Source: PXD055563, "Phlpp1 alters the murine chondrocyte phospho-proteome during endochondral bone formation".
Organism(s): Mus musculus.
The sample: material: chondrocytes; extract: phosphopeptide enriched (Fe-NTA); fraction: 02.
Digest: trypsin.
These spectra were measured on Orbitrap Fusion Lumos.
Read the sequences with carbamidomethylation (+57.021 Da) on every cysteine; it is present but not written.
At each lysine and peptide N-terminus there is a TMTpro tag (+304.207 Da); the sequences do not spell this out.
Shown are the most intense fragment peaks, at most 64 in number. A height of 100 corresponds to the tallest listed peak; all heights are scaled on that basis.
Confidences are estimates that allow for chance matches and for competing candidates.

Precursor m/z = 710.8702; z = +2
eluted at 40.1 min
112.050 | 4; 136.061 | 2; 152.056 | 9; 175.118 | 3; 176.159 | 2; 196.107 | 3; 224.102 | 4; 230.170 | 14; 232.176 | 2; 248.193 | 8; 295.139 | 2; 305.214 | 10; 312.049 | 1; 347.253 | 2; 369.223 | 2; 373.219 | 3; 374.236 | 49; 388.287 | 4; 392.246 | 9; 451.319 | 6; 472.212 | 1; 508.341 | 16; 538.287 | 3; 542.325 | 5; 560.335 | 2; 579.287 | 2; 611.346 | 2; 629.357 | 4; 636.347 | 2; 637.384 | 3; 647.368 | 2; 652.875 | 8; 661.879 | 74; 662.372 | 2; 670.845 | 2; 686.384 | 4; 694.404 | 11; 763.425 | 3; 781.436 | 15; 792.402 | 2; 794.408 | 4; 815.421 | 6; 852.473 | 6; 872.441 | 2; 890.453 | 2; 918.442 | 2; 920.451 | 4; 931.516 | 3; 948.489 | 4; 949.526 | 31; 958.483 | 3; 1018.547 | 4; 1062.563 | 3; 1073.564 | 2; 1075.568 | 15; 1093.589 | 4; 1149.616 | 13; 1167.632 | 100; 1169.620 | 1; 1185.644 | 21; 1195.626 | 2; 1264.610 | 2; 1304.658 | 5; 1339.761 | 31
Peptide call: S[Phospho]PASGEGK
How sure: very high
Mods: phosphorylation on S1
Molecular formula: C45[13C]14H100N11[15N]4O22P
Calculated monoisotopic mass: 1419.7256 Da
Share of listed intensity explained: 35%
Backbone bonds with an ion: 7 of 7
From protein: Lariat debranching enzyme (Dbr1, Q923B1)
Location: 491-498
Fragment matches: tag ion = 305.214, y1 = 451.319, b1 = 472.212, y2 = 508.341, b3-H3PO4 = 542.325, b4-H3PO4 = 629.357, y3 = 637.384, parent-H3PO4(2+) = 661.879, b5-H3PO4 = 686.384, y4 = 694.404, y5-H2O = 763.425, y5 = 781.436, b6-H3PO4 = 815.421, y6 = 852.473, b7-H3PO4 = 872.441, y7-H2O = 931.516, y7 = 949.526